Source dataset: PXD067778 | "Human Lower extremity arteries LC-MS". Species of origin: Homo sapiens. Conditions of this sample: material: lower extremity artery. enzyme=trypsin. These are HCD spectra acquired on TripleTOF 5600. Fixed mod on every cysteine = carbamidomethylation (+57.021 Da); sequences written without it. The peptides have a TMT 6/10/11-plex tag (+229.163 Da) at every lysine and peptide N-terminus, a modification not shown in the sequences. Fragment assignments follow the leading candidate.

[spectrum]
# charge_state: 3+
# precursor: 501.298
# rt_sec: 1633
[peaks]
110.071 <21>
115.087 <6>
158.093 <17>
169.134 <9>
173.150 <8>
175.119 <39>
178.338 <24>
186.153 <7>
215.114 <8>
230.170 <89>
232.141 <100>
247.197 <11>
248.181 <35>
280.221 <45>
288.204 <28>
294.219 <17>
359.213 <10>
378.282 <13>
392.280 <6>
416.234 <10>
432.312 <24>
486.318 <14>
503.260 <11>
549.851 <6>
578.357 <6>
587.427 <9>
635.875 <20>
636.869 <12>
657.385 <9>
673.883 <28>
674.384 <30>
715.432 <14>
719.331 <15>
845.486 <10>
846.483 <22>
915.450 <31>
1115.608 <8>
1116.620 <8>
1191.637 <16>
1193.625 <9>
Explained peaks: 158.093 [y1-NH3], 175.119 [y1], 215.114 [y2-NH3], 230.170 [whole tag], 232.141 [y2], 294.219 [b1++], 392.280 [b3++], 503.260 [y5], 549.851 [b6++], 578.357 [b7++], 587.427 [b1], 635.875 [b8++], 719.331 [y7], 915.450 [y9]
Best match: KPVSEVGDGR (0.99)
Modifications: only the fixed ones
Chemical formula: C59[13C]8H114N16[15N]2O20
Intensity explained: 47%
Bonds covered: 7 of 9
Source protein: Titin (TTN, Q8WZ42)
Position in protein: 29905-29914
Taxon: Homo sapiens
Neutral mass: 1500.872 Da
Order taken from the database: P2-V3, S4-E5